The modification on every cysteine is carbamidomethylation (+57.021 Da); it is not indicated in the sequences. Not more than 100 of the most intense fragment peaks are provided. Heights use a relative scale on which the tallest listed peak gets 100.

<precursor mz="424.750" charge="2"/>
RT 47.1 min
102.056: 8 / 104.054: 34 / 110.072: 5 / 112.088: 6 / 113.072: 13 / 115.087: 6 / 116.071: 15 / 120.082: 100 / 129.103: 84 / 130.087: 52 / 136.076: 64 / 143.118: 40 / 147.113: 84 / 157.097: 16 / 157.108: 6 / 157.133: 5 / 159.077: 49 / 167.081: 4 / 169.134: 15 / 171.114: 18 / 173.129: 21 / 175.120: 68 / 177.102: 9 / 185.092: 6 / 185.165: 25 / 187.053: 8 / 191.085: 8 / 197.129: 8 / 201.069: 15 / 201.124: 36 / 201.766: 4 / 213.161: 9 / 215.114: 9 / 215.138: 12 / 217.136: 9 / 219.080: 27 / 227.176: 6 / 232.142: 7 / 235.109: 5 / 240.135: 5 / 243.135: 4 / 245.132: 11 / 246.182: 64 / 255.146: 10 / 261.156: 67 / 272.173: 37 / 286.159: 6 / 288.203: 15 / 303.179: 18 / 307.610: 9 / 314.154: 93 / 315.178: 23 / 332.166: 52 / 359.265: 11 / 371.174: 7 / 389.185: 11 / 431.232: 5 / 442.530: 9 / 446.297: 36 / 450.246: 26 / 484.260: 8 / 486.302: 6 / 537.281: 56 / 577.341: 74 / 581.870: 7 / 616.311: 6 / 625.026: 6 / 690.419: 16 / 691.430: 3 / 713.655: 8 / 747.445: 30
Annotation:
y1+: 147.113
y2+: 246.182
y3+: 359.265
y4+: 446.297
y5+: 577.341
y6+: 690.419
y7+: 747.445
b2+: 159.077
y1-H2O+: 129.103
y1-NH3+: 130.087
y4-NH3++: 215.138
IMS-H2O internal: 314.154
IMS internal: 332.166
GIMS internal: 389.185
MSLV internal: 431.232
imm. M: 104.054
Ranked matches: {"TGIMSLVK": "99%"}
Modifications: none
Explained intensity: 43%
Bonds covered: 7 of 7
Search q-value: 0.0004
Protein match: 3-oxoacyl-[acyl-carrier protein] reductase (HMPREF9195_00836, A0AA87TF84)
Neutral mass: 847.485 Da

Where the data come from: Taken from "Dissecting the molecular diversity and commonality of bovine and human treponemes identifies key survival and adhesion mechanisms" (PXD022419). For digestion, trypsin was used. Which instrument? Q Exactive.